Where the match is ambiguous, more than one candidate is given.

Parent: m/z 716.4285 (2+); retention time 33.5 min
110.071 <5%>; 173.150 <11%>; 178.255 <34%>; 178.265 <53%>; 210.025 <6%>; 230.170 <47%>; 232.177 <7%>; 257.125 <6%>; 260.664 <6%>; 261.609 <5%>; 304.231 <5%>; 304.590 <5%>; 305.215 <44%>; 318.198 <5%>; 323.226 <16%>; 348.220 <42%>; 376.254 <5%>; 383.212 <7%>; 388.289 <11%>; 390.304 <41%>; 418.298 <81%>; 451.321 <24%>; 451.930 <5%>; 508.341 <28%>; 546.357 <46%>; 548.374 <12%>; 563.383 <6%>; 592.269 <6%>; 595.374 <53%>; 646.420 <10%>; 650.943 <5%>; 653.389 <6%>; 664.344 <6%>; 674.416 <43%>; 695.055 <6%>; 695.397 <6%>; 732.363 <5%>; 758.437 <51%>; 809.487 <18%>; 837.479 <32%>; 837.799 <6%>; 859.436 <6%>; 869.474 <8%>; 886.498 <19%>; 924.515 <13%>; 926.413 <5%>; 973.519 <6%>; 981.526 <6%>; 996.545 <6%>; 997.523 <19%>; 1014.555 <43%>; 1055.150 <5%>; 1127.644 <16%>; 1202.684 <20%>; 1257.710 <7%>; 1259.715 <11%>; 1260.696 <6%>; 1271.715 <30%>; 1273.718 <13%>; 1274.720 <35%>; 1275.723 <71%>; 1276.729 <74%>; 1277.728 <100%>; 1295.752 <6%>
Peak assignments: 305.215 intact tag, 390.304 a1, 418.298 b1, 451.321 y1, 508.341 y2, 546.357 b2, 595.374 y3, 646.420 a3, 674.416 b3, 758.437 y4, 809.487 a4, 837.479 b4, 869.474 y5-NH3, 886.498 y5, 924.515 b5, 981.526 b6, 996.545 y6-H2O, 997.523 y6-NH3, 1014.555 y6
Possible sequences:
- [TMTpro]-IQQYSGK[TMTpro] (prob. 99%)
Mass error: +3.2 ppm | Explained intensity: 44% | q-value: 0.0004 | Source protein: Transmembrane protein 186 (Tmem186, Q9CR76) | Species: Mus musculus | Observed mass: 1430.842 Da

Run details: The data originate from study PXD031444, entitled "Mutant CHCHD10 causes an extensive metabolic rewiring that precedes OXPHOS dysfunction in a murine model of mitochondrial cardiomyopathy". Source species: Mus musculus. Conditions of this sample: material: heart. The proteins underwent trypsin digestion. The instrument in this experiment was Orbitrap Fusion Lumos; ions were fragmented by HCD.